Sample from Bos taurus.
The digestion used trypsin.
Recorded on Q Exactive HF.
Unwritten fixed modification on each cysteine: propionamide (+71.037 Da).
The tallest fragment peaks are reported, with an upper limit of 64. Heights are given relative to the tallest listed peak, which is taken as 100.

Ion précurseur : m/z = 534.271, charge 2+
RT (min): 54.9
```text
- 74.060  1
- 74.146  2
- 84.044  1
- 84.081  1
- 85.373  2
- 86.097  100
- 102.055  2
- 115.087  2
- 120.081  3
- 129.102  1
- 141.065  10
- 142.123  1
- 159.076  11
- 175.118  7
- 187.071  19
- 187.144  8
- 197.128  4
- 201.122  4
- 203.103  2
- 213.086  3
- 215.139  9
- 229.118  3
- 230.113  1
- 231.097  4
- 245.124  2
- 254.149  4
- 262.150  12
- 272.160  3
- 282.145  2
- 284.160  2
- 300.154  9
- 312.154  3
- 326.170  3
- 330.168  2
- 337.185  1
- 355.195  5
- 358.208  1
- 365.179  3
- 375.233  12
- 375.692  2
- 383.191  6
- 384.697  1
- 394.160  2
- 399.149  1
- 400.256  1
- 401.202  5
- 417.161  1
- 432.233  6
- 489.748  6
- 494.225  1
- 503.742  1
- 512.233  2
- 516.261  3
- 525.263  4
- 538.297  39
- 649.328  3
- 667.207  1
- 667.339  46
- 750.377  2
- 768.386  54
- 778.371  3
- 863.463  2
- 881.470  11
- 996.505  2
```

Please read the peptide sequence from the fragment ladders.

From precursor m/z 534.271 and charge 2+, the neutral mass comes to 1066.527 Da.

In the y series, reading runs from the C-terminus and begins at water plus a proton (19.018):
y1 175.118: +156.100 = R
y2 262.150: +87.032 = S
y3 375.233: +113.083 = L/I
y4 538.297: +163.064 = Y
y5 667.339: +129.042 = E
y6 768.386: +101.047 = T
y7 881.470: +113.084 = L/I
y8 996.505: +115.035 = D
MH+ - last y ion: 71.03 = A

From a start of one proton (1.007), the b ions read from the N-terminal end:
b ion 187.071: +186.064 = maybe W, or A + D, or E + G; order not shown
b ion 300.154: +113.083 = L/I
b ion 401.202: +101.048 = T

The match is the peptide ADLTEYLSR. Its calculated mass is 1066.529 Da. The mass differences alone cannot distinguish L from I.

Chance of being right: 99%
Matched peaks: y1 (175.118); y2 (262.150); y3 (375.233); y4 (538.297); y5 (667.339); y6 (768.386); y6 2+ (384.697); y7 (881.470); y8 (996.505); b2 (187.071); b3 (300.154); b4 (401.202); y2-NH3 (245.124); y3-NH3 (358.208); y5-H2O (649.328); y6-H2O (750.377); y6-H2O 2+ (375.692); y7-H2O (863.463); y7-H2O 2+ (432.233); y8-H2O 2+ (489.748); b3-H2O (282.145); b4-H2O (383.191); b5-H2O (512.233); a2 (159.076); a3 (272.160); precursor-H2O 2+ (525.263); int LT-CO (187.144); int LT-H2O (197.128); int LS (201.122); int TE-CO (203.103); int TE-H2O (213.086); int LT (215.139); int DL (229.118); int TE (231.097); int TEY (394.160); Imm-T (74.060); Imm-E-H2O (84.044); Imm-L/I (86.097); Imm-E (102.055)